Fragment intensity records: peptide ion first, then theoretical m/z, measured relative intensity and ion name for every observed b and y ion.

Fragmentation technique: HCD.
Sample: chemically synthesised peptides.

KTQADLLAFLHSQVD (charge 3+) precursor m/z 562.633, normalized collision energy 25
134.045 [400] <y1>
233.113 [150] <y2>
329.182 [30] <b6(2+)>
385.724 [70] <b7(2+)>
421.243 [70] <b8(2+)>
423.211 [30] <y7(2+)>
458.730 [30] <y8(2+)>
494.777 [10] <b9(2+)>
544.273 [50] <b5>
585.263 [30] <y5>
619.848 [50] <b11(2+)>
657.357 [300] <b6>
663.364 [60] <b12(2+)>
698.347 [50] <y6>
727.394 [1000] <b13(2+)>
770.441 [170] <b7>
776.928 [810] <b14(2+)>
841.478 [90] <b8>
845.415 [100] <y7>
916.452 [100] <y8>
988.546 [20] <b9>
1101.630 [10] <b10>

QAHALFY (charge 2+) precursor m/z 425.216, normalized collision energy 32
182.081 [1000] <y1>
329.150 [200] <y2>
337.162 [370] <b3>
408.199 [570] <b4>
521.283 [550] <b5>
650.330 [40] <y5>
668.352 [110] <b6>

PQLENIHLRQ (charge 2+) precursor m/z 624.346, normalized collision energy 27
147.076 [1000] <y1>
226.119 [474] <b2>
303.178 [105] <y2>
339.203 [211] <b3>
416.262 [105] <y3>
468.245 [158] <b4>
511.791 [53] <y8(2+)>
551.312 [368] <b9(2+)>
553.320 [211] <y4>
575.820 [105] <y9(2+)>
666.405 [105] <y5>
695.372 [105] <b6>
780.448 [211] <y6>
832.431 [105] <b7>
909.490 [263] <y7>
945.515 [105] <b8>
1022.574 [579] <y8>
1150.633 [105] <y9>

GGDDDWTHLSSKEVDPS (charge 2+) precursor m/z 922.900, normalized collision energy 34
115.050 [20] <b2>
203.103 [1000] <y2>
230.077 [40] <b3>
318.130 [110] <y3>
345.104 [50] <b4>
460.131 [80] <b5>
646.210 [40] <b6>
714.805 [130] <b13(2+)>
747.258 [40] <b7>
764.339 [30] <b14(2+)>
821.853 [90] <b15(2+)>
848.400 [40] <y8>
884.317 [150] <b8>
997.401 [190] <b9>
1084.433 [80] <b10>
1171.465 [50] <b11>
1299.560 [40] <b12>
1527.671 [30] <b14>
1642.698 [60] <b15>

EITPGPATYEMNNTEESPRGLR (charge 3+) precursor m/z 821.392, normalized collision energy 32
175.119 [80] <y1>
243.134 [170] <b2>
343.209 [50] <y6(2+)>
344.182 [40] <b3>
345.224 [40] <y3>
407.730 [40] <y7(2+)>
579.797 [30] <y10(2+)>
598.378 [40] <y5>
636.818 [90] <y11(2+)>
685.410 [70] <y6>
702.338 [210] <y12(2+)>
766.860 [270] <y13(2+)>
814.453 [40] <y7>
848.391 [430] <y14(2+)>
898.915 [480] <y15(2+)>
934.434 [220] <y16(2+)>
982.960 [340] <y17(2+)>
1011.471 [460] <y18(2+)>
1044.543 [10] <y9>
1059.997 [1000] <y19(2+)>
1110.521 [120] <y20(2+)>
1403.670 [20] <y12>

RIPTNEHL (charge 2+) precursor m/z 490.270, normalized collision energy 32
132.102 [20] <y1>
269.161 [300] <y2>
270.192 [100] <b2>
356.193 [20] <b6(2+)>
398.203 [30] <y3>
424.722 [350] <b7(2+)>
468.293 [30] <b4>
512.246 [10] <y4>
582.336 [250] <b5>
613.294 [20] <y5>
710.347 [80] <y6>
711.378 [1000] <b6>
823.431 [10] <y7>
848.437 [50] <b7>

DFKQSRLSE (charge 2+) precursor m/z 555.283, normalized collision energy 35
148.060 [1000] <y1>
235.092 [90] <y2>
263.103 [70] <b2>
381.698 [90] <b6(2+)>
391.198 [40] <b3>
424.235 [720] <y7(2+)>
438.240 [40] <b7(2+)>
481.756 [80] <b8(2+)>
497.769 [400] <y8(2+)>
504.278 [60] <y4>
519.256 [70] <b4>
591.310 [480] <y5>
719.368 [820] <y6>
762.389 [40] <b6>
847.463 [280] <y7>

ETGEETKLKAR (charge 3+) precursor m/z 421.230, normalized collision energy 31
175.119 [90] <y1>
231.098 [40] <b2>
244.171 [20] <y4(2+)>
246.156 [110] <y2>
288.119 [20] <b3>
308.219 [70] <y5(2+)>
358.742 [230] <y6(2+)>
374.251 [190] <y3>
417.162 [30] <b4>
423.264 [280] <y7(2+)>
487.335 [230] <y4>
487.785 [150] <y8(2+)>
516.296 [1000] <y9(2+)>
566.820 [200] <y10(2+)>
615.430 [80] <y5>
716.478 [80] <y6>
845.520 [30] <y7>

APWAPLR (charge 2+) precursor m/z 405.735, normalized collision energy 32
169.097 [140] <b2>
175.119 [150] <y1>
355.176 [80] <b3>
370.216 [250] <y6(2+)>
385.256 [360] <y3>
456.293 [740] <y4>
642.372 [1000] <y5>
739.425 [100] <y6>

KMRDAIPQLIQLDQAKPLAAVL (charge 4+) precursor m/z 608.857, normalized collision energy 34
132.102 [1000] <y1>
231.170 [230] <y2>
358.200 [70] <b6(2+)>
406.726 [50] <b7(2+)>
416.244 [10] <b3>
470.755 [420] <b8(2+)>
513.303 [180] <y10(2+)>
527.297 [860] <b9(2+)>
531.271 [30] <b4>
569.845 [110] <y11(2+)>
583.839 [410] <b10(2+)>
602.308 [20] <b5>
633.874 [40] <y12(2+)>
647.869 [340] <b11(2+)>
649.700 [30] <b17(3+)>
687.394 [130] <b18(3+)>
690.417 [30] <y13(2+)>
704.411 [160] <b12(2+)>
711.073 [80] <b19(3+)>
715.392 [490] <b6>
734.752 [40] <b20(3+)>
761.924 [100] <b13(2+)>
812.445 [30] <b7>
825.953 [70] <b14(2+)>
861.472 [120] <b15(2+)>
925.519 [70] <b16(2+)>
940.503 [100] <b8>
1025.599 [40] <y10>
1030.588 [20] <b18(2+)>
1053.587 [90] <b9>
1066.106 [40] <b19(2+)>
1101.625 [110] <b20(2+)>
1138.683 [20] <y11>
1166.671 [80] <b10>
1294.730 [20] <b11>